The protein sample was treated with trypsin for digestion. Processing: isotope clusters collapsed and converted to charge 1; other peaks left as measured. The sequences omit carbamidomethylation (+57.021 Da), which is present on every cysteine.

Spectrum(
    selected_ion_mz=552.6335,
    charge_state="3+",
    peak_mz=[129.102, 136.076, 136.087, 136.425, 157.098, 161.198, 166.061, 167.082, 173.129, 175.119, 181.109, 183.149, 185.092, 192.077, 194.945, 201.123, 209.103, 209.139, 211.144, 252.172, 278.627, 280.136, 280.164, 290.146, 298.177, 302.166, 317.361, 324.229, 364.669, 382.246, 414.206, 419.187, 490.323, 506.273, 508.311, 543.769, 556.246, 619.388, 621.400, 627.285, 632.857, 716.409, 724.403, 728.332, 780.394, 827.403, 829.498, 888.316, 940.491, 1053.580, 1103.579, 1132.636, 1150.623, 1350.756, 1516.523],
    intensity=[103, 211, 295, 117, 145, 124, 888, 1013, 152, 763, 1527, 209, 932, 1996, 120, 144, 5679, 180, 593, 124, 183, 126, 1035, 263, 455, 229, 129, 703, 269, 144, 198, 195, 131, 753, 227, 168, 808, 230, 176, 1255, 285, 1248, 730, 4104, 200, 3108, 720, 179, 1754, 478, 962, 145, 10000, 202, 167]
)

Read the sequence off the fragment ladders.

The 3+ precursor ion, m/z 552.6335, has neutral mass 1654.879 Da.

Series: y; read from: C-terminus; start: water plus a proton (19.018):
y1 175.119: +156.101 = R
y2 290.146: +115.027 = D
y3 419.187: +129.041 = E
y4 556.246: +137.059 = H
y5 627.285: +71.039 = A
y6 728.332: +101.047 = T
y7 827.403: +99.071 = V
y8 940.491: +113.088 = L/I
y9 1053.580: +113.089 = L/I
y10 1150.623: +97.043 = P
Going from the last y ion to the whole peptide (MH+): 505.26 = a gap, not read here

In the b series, reading runs from the N-terminus and begins at a proton (1.007):
b2 209.103: +208.096 = tentatively A + H, order unknown
b ion 506.273: +297.170 = a gap, not read here
b ion 716.409: +210.136 = tentatively L/I + P, order unknown
b ion 829.498: +113.089 = L/I

Together the steps give [208.096 Da][297.170 Da]PLLVTAHEDR, with each open stretch written as its mass. Each L may be isoleucine.

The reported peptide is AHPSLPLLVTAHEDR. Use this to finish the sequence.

208.096 = AH (calculated 208.096)
297.170 = PSL (calculated 297.169)
Peptide mass: 1654.879 Da (calculated).

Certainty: 99%
Interpreted peaks:
ion	m/z
PS-CO internal	157.098
PS-H2O internal	167.082
SL-CO internal	173.129
y1	175.119
a2	181.109
LP-CO internal	183.149
PS internal	185.092
SL internal	201.123
b2	209.103
LP internal	211.144
y4++	278.627
PSL-H2O internal	280.164
y2	290.146
PSL internal	298.177
b6++	302.166
LPL internal	324.229
y6++	364.669
y7++	414.206
y3	419.187
b5	506.273
PSLPL internal	508.311
y4	556.246
PSLPLL internal	621.400
y5	627.285
b7	716.409
y13++	724.403
y6	728.332
y7	827.403
b8	829.498
y8	940.491
y9	1053.580
y10	1150.623